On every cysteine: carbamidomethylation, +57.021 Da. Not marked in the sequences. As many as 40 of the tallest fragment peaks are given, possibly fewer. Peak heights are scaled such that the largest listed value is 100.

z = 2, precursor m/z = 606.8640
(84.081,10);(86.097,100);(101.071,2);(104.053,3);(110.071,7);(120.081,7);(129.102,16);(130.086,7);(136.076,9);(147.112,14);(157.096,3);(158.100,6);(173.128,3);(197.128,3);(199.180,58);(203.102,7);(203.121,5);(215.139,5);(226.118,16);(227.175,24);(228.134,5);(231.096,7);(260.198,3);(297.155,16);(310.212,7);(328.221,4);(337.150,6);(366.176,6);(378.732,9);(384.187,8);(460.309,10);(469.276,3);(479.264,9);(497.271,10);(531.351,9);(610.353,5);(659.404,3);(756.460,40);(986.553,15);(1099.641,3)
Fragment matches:
y(1)+ 147.112
y(2)+ 260.198
y(4)+ 460.309
y(5)+ 531.351
y(6)+ 659.404
y(7)+ 756.460
y(7)++ 378.732
y(9)+ 986.553
y(10)+ 1099.641
b(2)+ 227.175
b(3)+ 328.221
y(1)-H2O+ 129.102
y(1)-NH3+ 130.086
b(3)-H2O+ 310.212
a(2)+ 199.180
int(LT-H2O) 197.128
int(TE-CO) 203.102
int(LT) 215.139
int(PQ) 226.118
int(TE) 231.096
int(PQA) 297.155
int(PQAS) 384.187
int(PQASL) 497.271
int(PQASLI) 610.353
imm. K-NH3 84.081
imm. L/I 86.097
imm. Q 101.071
Peptide: ILTEPQASLIK - 0.99
PTMs: none
Theoretical neutral mass: 1211.7125 Da
Matched intensity: 85%
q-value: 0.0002
Neutral mass: 1211.713 Da
Residues the ladder does not order: S8-L9

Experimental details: The origin of the sample is Hyphomicrobium sp. MC8b. Sample conditions: strain: MC8b; material: cells; medium: mineral minimal medium; time: exponential phase; genome: PRJEB40967. Protease for the digest: trypsin. Source instrument: Q Exactive HF.